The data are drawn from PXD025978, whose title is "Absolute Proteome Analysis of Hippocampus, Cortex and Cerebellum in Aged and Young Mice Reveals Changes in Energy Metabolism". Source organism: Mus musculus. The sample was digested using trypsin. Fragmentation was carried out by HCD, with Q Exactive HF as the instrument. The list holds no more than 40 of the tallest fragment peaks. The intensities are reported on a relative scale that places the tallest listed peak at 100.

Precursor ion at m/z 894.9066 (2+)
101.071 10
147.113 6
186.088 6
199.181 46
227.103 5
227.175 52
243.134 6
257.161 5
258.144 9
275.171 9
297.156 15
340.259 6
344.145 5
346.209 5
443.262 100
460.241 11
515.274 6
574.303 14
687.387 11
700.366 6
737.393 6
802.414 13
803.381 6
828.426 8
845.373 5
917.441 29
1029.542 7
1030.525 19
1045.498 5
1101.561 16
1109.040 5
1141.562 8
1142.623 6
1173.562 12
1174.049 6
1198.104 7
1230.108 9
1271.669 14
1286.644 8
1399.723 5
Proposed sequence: VPEWCLDYWHPSEK
Confidence: uncertain
Marked peaks: 147.113 y1, 258.144 y2-18, 460.241 y4, 845.373 y13(2+)
Likely co-fragmented peptide: LLIEM(ox)EQRLEQGQAIDDLMPAQK (3+), giving 227.175 b2, 275.171 y2, 340.259 b3, 346.209 y3, 443.262 y4, 574.303 y5, 687.387 y6, 802.414 y7, 917.441 y8, 1029.542 b8, 1030.525 y9, 1101.561 y10, 1142.623 b9, 1271.669 b10, 1286.644 y12, 1399.723 b11